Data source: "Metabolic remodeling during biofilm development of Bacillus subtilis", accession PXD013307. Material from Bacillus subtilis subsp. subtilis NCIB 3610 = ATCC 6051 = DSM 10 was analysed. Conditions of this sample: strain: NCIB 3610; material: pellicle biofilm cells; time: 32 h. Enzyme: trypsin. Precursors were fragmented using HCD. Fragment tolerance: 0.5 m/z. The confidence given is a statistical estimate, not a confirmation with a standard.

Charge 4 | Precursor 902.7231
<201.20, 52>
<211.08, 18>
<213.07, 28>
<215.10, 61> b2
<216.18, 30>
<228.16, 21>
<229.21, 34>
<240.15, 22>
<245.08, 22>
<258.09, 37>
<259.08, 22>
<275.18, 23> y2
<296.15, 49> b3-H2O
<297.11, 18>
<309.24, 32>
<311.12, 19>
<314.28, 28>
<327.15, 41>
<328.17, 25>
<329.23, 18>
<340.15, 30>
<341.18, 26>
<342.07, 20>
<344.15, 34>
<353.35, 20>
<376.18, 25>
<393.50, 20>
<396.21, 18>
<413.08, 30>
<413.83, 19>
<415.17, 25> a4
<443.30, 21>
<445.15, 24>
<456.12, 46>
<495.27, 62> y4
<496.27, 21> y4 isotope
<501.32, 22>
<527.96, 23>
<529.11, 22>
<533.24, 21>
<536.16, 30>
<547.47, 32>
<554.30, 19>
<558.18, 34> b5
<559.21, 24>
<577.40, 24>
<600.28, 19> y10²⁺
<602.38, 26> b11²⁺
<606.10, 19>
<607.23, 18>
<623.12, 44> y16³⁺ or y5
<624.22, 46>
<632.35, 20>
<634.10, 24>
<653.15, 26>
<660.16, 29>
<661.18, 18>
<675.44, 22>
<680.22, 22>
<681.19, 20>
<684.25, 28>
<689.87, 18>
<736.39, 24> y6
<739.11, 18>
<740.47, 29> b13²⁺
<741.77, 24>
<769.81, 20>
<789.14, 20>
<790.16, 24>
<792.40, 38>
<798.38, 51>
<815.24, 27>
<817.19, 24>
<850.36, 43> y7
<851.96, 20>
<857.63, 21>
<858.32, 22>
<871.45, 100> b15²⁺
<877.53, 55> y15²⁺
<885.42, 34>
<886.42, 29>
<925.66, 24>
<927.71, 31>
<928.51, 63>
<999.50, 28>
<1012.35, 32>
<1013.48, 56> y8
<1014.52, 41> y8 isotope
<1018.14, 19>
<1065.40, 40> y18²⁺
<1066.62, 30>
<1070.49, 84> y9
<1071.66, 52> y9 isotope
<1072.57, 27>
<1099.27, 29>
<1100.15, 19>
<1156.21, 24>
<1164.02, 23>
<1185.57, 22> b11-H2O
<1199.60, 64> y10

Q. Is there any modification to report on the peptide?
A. Modifications to report: none.

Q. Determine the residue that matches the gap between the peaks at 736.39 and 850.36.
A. It works out to 113.97, which fits asparagine (N) (residue mass 114.04).

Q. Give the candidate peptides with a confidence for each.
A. ITVEDLGKPIHYIDFLPTQEVEGYNIQGYKK [very strong, 99%]

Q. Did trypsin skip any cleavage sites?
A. 1, after K30.

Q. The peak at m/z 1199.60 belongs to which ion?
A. m/z: 1199.60 | Ion: y10 | Description: the last 10 residues (EGYNIQGYKK), charge 1+